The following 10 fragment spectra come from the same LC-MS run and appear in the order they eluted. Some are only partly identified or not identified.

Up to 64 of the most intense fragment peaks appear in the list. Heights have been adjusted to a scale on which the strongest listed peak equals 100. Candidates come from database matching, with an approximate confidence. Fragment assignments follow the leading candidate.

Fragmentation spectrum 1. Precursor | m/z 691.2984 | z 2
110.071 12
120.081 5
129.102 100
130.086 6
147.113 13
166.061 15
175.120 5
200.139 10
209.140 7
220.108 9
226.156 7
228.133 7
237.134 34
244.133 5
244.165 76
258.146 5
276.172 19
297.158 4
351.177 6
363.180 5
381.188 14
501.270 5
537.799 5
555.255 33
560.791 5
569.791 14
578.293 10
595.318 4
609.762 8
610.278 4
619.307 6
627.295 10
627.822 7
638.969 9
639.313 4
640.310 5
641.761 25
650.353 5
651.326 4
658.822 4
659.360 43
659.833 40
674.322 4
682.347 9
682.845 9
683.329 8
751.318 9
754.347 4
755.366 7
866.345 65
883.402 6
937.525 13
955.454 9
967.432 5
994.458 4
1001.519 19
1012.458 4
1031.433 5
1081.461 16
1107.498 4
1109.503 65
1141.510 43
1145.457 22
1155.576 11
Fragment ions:
- y1, 147.113
- y9, 1145.457
- y10(2+), 641.761
- b2, 237.134
- b3, 351.177
- y1-H2O, 129.102
- y1-NH3, 130.086
- y2-H2O, 258.146
- y9-CH4SO, 1081.461
- y10-CH4SO(2+), 609.762
- a2, 209.140
- immonium H, 110.071
Proposed peptide: VHNM[Oxidation]MYENAEK (0.45); VHNMM[Oxidation]YENAEK (0.40)
Same sequence; the site is what is uncertain.

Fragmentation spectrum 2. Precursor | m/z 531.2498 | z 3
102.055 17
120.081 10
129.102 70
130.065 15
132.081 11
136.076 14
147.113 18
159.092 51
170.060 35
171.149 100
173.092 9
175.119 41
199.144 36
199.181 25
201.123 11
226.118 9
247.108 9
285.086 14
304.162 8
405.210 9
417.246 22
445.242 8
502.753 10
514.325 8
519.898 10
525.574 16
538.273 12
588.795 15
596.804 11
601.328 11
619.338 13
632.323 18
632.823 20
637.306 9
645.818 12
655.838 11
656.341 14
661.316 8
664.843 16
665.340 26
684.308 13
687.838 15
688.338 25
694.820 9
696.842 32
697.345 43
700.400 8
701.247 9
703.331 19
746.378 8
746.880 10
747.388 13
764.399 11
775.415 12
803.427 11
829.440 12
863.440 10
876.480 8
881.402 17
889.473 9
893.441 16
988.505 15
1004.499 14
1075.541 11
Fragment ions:
- y1, 175.119
- y2, 304.162
- y3, 417.246
- y7, 889.473
- y7(2+), 445.242
- y8, 1004.499
- y8(2+), 502.753
- y9, 1075.541
- y9(2+), 538.273
- y10(2+), 588.795
- y11(2+), 645.818
- y12(2+), 703.331
- y11-NH3(2+), 637.306
- y12-NH3(2+), 694.820
- precursor-NH3(3+), 525.574
- immonium E, 102.055
- immonium W, 159.092
Proposed peptide: WDNTADNETKLER (0.99)

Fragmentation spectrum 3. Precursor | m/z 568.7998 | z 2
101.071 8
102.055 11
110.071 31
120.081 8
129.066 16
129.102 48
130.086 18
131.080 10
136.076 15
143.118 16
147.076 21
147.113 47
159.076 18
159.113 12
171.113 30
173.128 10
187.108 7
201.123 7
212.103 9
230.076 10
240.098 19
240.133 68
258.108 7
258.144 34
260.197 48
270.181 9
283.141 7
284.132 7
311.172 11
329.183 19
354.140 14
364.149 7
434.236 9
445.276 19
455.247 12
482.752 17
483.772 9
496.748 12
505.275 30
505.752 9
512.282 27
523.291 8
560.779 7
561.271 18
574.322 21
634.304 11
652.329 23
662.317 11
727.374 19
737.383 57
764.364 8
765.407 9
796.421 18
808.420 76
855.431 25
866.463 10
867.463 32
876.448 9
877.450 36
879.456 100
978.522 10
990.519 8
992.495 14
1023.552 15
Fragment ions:
- y1, 147.113
- y4, 445.276
- y5, 574.322
- y6, 737.383
- y7, 808.420
- y8, 879.456
- y9, 978.522
- b2, 159.076
- b3, 258.144
- b4, 329.183
- y1-H2O, 129.102
- y1-NH3, 130.086
- b3-H2O, 240.133
- b4-H2O, 311.172
- a2, 131.080
- int. VA-CO, 143.118
- int. SV-CO, 159.113
- int. VA, 171.113
- int. SV, 187.108
- int. AYE, 364.149
- immonium Q, 101.071
- immonium E, 102.055
- immonium Y, 136.076
Proposed peptide: ASVAAYEAQVK (0.99)

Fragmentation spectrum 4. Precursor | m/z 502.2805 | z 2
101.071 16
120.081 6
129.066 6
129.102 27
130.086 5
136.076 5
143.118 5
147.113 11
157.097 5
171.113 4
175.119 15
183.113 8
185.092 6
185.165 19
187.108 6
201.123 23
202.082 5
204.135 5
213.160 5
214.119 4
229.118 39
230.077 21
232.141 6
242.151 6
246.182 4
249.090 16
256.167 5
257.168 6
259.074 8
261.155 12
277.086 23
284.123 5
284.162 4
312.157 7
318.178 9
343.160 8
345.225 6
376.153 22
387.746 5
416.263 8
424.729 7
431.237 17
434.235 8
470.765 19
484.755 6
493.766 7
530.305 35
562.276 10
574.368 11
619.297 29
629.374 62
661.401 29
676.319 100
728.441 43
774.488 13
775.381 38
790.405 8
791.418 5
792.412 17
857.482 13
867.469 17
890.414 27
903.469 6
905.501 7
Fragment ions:
- y1, 147.113
- y2, 261.155
- y3, 318.178
- y5, 574.368
- y6, 661.401
- y7, 774.488
- y7(2+), 387.746
- b2, 230.077
- b3, 343.160
- y1-H2O, 129.102
- y1-NH3, 130.086
- a2, 202.082
- precursor-NH3(2+), 493.766
Proposed peptide: NDLSKKGNK (0.90)
Probable second peptide in the scan: M[Oxidation]EVVNALGR, charge 2, m/z 502.76; its peaks: y1 175.119, y2 232.141, b2 277.086, y3 345.225, b3 376.153, y4 416.263, y5 530.305, y6 629.374, y7 728.441, y8 857.482

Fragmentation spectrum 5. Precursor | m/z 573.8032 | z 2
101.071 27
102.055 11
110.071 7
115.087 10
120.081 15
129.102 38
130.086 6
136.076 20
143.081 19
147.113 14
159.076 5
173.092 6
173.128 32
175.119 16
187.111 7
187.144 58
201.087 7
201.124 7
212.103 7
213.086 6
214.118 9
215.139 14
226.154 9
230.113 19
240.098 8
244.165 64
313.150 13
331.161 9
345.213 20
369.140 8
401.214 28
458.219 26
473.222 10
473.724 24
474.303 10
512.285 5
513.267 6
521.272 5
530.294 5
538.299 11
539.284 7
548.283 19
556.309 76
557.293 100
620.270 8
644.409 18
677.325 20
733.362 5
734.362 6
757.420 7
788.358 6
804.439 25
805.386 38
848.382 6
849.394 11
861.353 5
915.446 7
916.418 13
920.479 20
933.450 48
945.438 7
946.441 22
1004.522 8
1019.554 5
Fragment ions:
- y1, 175.119
- y4, 474.303
- y6, 644.409
- y7, 804.439
- y9, 1004.522
- b2, 143.081
- b3, 214.118
- a2, 115.087
- immonium E, 102.055
Proposed peptide: AAAEC[Carbamidomethyl]GITVVR (0.90)

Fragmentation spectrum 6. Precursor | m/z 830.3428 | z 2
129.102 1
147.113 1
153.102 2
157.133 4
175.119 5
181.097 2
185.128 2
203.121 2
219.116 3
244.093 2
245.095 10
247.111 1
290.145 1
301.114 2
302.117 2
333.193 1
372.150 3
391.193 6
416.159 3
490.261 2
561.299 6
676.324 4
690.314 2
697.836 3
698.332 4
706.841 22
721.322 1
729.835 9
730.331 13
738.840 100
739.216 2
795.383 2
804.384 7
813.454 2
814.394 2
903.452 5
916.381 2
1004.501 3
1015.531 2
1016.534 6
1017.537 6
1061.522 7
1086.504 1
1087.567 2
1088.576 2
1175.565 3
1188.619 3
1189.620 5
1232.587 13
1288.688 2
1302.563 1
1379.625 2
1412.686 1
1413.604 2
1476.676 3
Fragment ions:
- y1, 147.113
- y2, 333.193
- y12, 1413.604
- b2, 247.111
- y1-H2O, 129.102
- a2, 219.116
Proposed peptide: M[Oxidation]VTSESGDC[Carbamidomethyl]NMVWK (0.55)
Probable second peptide in the scan: ALPM[Oxidation]GNGTVQDAVTDR, charge 2, m/z 830.90; its peaks: y1 175.119, b2 185.128, y2 290.145, y3 391.193, y4 490.261, y5 561.299, y6 676.324, y7 804.384, y8 903.452, y9 1004.501, y10 1061.522, y11 1175.565, y12 1232.587, y13 1379.625, y14 1476.676

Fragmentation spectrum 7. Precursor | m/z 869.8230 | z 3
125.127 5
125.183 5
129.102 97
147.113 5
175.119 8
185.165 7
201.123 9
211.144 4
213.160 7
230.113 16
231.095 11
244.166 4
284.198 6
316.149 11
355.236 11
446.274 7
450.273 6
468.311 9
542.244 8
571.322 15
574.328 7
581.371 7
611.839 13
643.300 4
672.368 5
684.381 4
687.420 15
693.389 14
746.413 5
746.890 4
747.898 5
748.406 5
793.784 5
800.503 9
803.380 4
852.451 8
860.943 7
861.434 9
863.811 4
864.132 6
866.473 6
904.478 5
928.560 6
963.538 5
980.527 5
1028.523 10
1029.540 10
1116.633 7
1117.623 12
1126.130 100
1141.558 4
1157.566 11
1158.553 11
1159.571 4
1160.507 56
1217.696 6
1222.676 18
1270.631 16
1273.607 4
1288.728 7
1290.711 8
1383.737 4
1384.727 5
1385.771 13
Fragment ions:
- y1, 175.119
- y4, 446.274
- y5, 574.328
- y6, 687.420
- y7, 800.503
- y8, 928.560
- y10, 1116.633
- y11, 1217.696
- y12, 1288.728
- y13, 1385.771
- y13(2+), 693.389
- y18(2+), 963.538
- y21(2+), 1126.130
- y22(3+), 793.784
- b11, 1222.676
- b11(2+), 611.839
- b14(2+), 746.413
- b17(2+), 904.478
- y13-H2O(2+), 684.381
- y21-NH3(2+), 1117.623
- a2, 201.123
- precursor-H2O(3+), 863.811
- precursor-NH3(3+), 864.132
- int. QIL, 355.236
Proposed peptide: DLKPVEVRDAVPATSTQILQGITR (0.99)

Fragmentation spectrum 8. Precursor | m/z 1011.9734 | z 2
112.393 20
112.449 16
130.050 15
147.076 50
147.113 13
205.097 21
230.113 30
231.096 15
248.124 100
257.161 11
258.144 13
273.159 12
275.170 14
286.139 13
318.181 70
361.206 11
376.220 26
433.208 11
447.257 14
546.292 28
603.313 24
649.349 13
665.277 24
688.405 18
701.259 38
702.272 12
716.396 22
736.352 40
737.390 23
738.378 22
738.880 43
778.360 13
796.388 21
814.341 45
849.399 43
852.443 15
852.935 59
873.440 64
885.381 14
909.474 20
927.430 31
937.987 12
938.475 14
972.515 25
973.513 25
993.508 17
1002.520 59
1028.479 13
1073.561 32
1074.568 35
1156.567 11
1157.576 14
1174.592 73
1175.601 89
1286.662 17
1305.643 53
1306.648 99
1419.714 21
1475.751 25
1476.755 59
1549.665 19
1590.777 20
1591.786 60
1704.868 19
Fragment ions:
- y1, 147.076
- y2, 248.124
- y3, 361.206
- b3, 258.144
- b6, 665.277
- b7, 778.360
- b8, 849.399
- b14, 1549.665
- y1-NH3, 130.050
- y2-H2O, 230.113
- y2-NH3, 231.096
Proposed peptide: ISGDYELAPDETEEIITQ (0.90)
Probable second peptide in the scan: FGILDGLMTTVHSTTATQK, charge 2, m/z 1011.02; its peaks: y1 147.113, b2 205.097, y2 275.170, b3 318.181, y3 376.220, y4 447.257, b5 546.292, b6 603.313, y6 649.349, b7 716.396, y8 873.440, y9 972.515, y10 1073.561, y12 1305.643, y14 1475.751, y15 1590.777

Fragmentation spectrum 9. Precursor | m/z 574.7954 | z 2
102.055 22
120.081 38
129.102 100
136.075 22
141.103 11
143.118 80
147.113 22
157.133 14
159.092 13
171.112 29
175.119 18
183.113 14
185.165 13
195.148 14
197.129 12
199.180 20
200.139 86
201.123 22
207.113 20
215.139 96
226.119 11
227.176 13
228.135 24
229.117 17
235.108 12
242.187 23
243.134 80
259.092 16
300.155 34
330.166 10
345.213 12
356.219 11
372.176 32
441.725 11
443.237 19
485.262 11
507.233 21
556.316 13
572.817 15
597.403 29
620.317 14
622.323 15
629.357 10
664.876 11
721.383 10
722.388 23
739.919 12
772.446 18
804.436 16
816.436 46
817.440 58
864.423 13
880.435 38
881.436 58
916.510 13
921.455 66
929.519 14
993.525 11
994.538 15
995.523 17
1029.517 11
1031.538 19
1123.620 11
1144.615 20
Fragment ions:
- y1, 147.113
- y7, 864.423
- y8, 921.455
- b2, 228.135
- y1-H2O, 129.102
- a2, 200.139
Proposed peptide: NLGDIMNLMK (0.90)
Probable second peptide in the scan: IEELIKLPYLANM[Oxidation]R, charge 3, m/z 573.66; its peaks: y1 175.119, b2 243.134, b3 372.176, b4 485.262, y4 507.233, y5 620.317, y7 880.435, y8 993.525

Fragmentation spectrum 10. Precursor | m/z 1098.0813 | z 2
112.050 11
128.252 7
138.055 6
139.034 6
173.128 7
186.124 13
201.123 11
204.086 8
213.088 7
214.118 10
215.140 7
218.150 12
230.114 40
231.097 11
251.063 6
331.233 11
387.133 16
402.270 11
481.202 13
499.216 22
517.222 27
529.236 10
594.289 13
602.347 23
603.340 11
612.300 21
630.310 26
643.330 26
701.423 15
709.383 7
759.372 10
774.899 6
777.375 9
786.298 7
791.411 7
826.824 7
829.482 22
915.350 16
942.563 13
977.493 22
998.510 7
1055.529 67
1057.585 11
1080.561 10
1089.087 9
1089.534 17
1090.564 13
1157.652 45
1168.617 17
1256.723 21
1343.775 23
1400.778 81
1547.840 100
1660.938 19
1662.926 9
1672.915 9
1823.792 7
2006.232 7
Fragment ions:
- y2, 218.150
- y3, 331.233
- y4, 402.270
- y6, 602.347
- y7, 701.423
- y8, 829.482
- y9, 942.563
- y11, 1157.652
- y12, 1256.723
- y13, 1343.775
- y14, 1400.778
- y15, 1547.840
- y16, 1660.938
- y2-NH3, 201.123
- b6-H2O, 517.222
- b7-H2O, 630.310
- b8-H2O, 777.375
- precursor-H2O(2+), 1089.087
- int. TI, 215.140
Proposed peptide: TSSTGTIFGSVTNIQVAEALAK (0.99)

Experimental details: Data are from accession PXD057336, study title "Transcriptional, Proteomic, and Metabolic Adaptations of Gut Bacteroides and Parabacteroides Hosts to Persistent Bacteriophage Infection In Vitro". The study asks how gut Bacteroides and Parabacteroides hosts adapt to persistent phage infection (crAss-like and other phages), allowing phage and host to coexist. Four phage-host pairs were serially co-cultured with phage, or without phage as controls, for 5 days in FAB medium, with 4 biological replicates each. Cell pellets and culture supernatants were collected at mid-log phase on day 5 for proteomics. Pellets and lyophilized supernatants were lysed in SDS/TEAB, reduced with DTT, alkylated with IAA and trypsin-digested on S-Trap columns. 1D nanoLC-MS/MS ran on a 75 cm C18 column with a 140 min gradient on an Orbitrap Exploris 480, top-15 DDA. The digest was prepared with trypsin. Fragment spectra were generated by HCD and measured on Orbitrap Exploris 480.